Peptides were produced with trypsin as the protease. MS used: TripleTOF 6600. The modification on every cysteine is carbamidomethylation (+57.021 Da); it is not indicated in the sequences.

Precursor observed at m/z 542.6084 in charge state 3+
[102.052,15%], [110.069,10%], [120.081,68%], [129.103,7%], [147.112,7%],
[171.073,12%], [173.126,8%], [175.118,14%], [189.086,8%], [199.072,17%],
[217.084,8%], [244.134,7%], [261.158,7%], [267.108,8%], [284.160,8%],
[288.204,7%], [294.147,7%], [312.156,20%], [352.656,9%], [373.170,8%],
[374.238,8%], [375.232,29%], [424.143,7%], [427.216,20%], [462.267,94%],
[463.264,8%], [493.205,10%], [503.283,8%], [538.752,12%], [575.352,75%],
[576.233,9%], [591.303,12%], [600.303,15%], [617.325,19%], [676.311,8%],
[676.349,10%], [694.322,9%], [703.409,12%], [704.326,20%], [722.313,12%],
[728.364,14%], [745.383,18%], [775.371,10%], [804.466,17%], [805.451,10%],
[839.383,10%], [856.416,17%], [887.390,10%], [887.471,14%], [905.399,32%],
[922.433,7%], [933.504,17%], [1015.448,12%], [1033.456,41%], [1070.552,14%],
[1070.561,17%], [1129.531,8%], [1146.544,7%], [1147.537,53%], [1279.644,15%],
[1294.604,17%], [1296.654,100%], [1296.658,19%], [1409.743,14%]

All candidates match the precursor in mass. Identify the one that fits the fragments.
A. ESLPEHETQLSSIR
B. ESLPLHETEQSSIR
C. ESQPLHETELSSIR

Answer A: ESLPEHETQLSSIR.

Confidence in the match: near certain
Peak annotations: 110.069 is immonium H, 175.118 is y1, 189.086 is a2, 199.072 is b2-H2O, 217.084 is b2, 267.108 is internal EH, 288.204 is y2, 312.156 is b3-H2O, 375.232 is y3, 427.216 is b4, 462.267 is y4, 493.205 is internal PEHE, 575.352 is y5, 591.303 is y10-H2O^2+, 600.303 is y10^2+, 703.409 is y6, 722.313 is internal PEHETQ, 804.466 is y7, 905.399 is b8-H2O, 933.504 is y8, 1033.456 is b9-H2O, 1070.561 is y9, 1146.544 is b10-H2O, 1147.537 is b10-NH3, 1279.644 is y11-NH3, 1296.654 is y11, 1409.743 is y12